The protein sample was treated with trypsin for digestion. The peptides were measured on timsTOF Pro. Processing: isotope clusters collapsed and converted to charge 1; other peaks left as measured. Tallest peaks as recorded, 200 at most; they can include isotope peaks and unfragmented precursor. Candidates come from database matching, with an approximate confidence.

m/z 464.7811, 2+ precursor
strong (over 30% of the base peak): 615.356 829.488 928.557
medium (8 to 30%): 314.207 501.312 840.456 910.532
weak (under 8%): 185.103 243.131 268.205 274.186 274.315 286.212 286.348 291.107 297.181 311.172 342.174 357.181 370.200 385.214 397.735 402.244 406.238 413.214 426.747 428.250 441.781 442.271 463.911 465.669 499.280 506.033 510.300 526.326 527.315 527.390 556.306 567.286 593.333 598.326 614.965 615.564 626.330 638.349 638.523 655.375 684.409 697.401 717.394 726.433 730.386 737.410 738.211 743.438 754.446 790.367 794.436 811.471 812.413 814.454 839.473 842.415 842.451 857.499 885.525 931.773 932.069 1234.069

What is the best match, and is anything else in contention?
VK(hib)NVQVR (fairly high, 90%)

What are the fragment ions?
mz,ion
274.19,y2
402.24,y3
501.31,y4
615.36,y5
829.49,y6
314.21,b2
428.25,b3
527.32,b4
655.38,b5
754.45,b6
385.21,y3-NH3
598.33,y5-NH3
297.18,b2-NH3
638.35,b5-NH3
737.41,b6-NH3
286.21,a2
928.56,precursor
342.17,NVQ internal
556.31,K(hib)NVQ internal

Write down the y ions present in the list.
y2, y3, y4, y5 and y6.